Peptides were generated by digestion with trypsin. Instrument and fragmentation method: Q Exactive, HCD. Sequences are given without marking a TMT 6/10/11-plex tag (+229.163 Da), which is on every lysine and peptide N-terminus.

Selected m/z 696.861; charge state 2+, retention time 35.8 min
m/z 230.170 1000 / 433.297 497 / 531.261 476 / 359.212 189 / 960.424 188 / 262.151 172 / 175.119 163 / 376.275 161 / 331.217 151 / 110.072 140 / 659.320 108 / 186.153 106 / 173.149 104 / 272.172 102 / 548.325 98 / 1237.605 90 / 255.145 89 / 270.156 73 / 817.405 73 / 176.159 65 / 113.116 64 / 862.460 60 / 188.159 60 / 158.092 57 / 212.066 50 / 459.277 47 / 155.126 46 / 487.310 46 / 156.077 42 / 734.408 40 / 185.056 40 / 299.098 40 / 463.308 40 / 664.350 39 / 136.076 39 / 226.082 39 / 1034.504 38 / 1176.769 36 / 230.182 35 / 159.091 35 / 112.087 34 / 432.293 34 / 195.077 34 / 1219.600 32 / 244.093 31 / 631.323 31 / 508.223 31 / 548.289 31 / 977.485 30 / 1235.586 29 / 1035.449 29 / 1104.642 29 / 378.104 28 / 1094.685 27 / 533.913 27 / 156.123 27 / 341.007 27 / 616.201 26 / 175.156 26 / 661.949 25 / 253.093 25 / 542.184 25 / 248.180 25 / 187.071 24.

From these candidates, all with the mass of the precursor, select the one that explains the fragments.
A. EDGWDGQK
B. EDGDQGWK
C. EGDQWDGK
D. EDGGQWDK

It is C, EGDQWDGK.

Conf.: very strong, 99%
Peak assignments: tag ion = 230.170, y2+ = 433.297, b3+ = 531.261, b1+ = 359.212, b6+ = 960.424, y1+ = 376.275, a1+ = 331.217, b4+ = 659.320, y3+ = 548.325, y5+ = 862.460, y4+ = 734.408, y7+ = 1034.504, imm W = 159.091, a4+ = 631.323, y6+ = 977.485